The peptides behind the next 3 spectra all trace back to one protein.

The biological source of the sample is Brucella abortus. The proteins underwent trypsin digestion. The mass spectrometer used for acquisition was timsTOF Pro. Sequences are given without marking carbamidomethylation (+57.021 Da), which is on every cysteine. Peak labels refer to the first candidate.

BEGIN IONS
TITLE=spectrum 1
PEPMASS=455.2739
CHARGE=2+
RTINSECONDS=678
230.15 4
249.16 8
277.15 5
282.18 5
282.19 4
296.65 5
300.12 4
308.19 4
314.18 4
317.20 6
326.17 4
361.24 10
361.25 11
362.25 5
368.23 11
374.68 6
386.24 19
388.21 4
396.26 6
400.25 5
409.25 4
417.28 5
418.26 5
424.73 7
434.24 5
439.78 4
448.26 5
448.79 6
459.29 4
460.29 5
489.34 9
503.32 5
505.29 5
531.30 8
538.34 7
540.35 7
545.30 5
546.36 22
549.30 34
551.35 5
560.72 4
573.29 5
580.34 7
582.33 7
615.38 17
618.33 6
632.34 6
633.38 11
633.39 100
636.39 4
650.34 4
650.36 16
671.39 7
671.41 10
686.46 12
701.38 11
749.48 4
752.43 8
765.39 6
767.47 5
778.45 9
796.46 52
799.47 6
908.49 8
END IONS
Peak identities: 361.25: y3 | 489.34: y4 | 546.36: y5 | 633.39: y6 | 317.20: y6++ | 796.46: y7 | 277.15: b2 | 549.30: b5 | 230.15: y2-H2O | 615.38: y6-H2O | 308.19: y6-H2O++ | 778.45: y7-H2O | 531.30: b5-H2O | 249.16: a2
Best match: IYSGKLTK
Estimated confidence: almost certain

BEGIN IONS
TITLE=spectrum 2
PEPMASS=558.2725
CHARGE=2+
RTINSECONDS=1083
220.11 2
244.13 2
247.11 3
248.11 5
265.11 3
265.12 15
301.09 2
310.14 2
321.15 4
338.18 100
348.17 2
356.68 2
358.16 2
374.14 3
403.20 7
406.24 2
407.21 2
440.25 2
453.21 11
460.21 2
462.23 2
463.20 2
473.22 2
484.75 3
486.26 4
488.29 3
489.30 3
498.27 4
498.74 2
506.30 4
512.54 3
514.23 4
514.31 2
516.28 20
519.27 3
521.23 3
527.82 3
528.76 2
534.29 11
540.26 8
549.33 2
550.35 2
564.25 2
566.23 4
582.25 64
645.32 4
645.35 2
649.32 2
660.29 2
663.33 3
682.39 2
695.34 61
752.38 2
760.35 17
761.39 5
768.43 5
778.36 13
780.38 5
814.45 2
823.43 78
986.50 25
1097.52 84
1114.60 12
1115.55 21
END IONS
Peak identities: 338.18: y2 | 453.21: y3 | 582.25: y4 | 695.34: y5 | 348.17: y5++ | 823.43: y6 | 986.50: y7 | 534.29: b4 | 663.33: b5 | 778.36: b6 | 321.15: y2-NH3 | 564.25: y4-H2O | 484.75: y7-H2O++ | 403.20: b3-H2O | 516.28: b4-H2O | 645.32: b5-H2O | 760.35: b6-H2O | 265.12: a2 | 506.30: a4 | 358.16: int(IED) | 486.26: int(KIED) | 521.23: int(IEDY)
Best match: EYKIEDYR
Estimated confidence: almost certain

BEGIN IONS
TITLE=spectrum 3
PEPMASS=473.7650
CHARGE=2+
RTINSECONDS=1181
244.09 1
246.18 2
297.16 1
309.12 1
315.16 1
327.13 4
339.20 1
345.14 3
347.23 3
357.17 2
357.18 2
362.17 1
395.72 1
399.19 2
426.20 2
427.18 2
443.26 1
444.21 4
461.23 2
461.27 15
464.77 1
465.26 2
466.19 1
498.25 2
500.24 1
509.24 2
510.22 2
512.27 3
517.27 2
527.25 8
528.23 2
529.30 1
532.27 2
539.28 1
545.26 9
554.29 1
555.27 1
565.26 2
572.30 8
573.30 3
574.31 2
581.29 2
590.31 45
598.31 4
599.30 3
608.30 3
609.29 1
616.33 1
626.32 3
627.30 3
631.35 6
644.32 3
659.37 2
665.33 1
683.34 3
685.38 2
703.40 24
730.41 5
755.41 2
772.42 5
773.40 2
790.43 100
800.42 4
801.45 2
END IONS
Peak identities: 246.18: y2 | 347.23: y3 | 461.27: y4 | 590.31: y5 | 703.40: y6 | 790.43: y7 | 395.72: y7++ | 800.42: b8 | 443.26: y4-H2O | 572.30: y5-H2O | 685.38: y6-H2O | 772.42: y7-H2O | 773.40: y7-NH3 | 683.34: b7-H2O | 244.09: int(EN) | 297.16: int(NTV-H2O) | 315.16: int(NTV) | 327.13: int(ENT-H2O) | 345.14: int(ENT) | 357.18: int(LEN) | 444.21: int(SLEN)
Best match: GVSLENTVK
Estimated confidence: almost certain
Probably mixed in: FAVVANEAK/2 at m/z 474.76, with 461.23: y4 | 532.27: y5 | 631.35: y6 | 730.41: y7 | 801.45: y8

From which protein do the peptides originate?
Elongation factor G (fusA, Q57CQ5).

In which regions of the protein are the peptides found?
EYKIEDYR (4-11), IYSGKLTK (334-341), GVSLENTVK (342-350).

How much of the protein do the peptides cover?
Of the 694 residues in the protein, the peptides cover 25, or 4%.